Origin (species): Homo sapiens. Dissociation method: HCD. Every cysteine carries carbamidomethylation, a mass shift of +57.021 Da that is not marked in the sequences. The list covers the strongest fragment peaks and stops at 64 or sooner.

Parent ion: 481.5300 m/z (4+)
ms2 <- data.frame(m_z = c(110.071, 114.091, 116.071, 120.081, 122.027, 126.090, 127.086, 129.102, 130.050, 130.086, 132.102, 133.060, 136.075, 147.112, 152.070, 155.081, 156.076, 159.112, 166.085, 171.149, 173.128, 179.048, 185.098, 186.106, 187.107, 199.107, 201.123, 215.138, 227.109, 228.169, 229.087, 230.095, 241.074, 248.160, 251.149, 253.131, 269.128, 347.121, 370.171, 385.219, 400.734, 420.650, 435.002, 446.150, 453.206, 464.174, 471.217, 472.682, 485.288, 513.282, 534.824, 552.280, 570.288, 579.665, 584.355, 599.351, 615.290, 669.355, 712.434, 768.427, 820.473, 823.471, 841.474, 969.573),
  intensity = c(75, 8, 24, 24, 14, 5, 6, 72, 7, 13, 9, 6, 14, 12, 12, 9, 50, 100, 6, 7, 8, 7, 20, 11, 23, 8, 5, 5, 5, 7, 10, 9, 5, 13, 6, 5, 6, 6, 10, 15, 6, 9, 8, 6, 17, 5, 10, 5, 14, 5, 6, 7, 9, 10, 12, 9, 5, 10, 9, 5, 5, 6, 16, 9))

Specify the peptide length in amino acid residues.
Residue count: 18.

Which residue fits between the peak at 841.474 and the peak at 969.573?
Subtraction gives 128.099, which matches the residue mass of lysine (K) (128.095).

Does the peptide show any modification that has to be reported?
Modifications to report: none.

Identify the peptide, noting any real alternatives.
SVPGSQTVVVKEITIHTK
How sure: near certain, 99%

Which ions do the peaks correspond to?
y1: 147.112
y2: 248.160
y3: 385.219
y5: 599.351
y6: 712.434
y7: 841.474
y8: 969.573
y8++: 485.288
y9++: 534.824
y10++: 584.355
y15++: 820.473
y16+++: 579.665
y16++++: 435.002
b2: 187.107
y1-H2O: 129.102
y1-NH3: 130.086
y2-NH3++: 116.071
y7-H2O: 823.471
a2: 159.112
int. PG-CO: 127.086
int. PG: 155.081
int. TV-CO: 173.128
int. TV: 201.123
int. IT: 215.138
int. VK: 228.169
int. IH: 251.149
int. PGSQ: 370.171
int. PGSQT: 471.217
int. PGSQTV: 570.288
H immonium: 110.071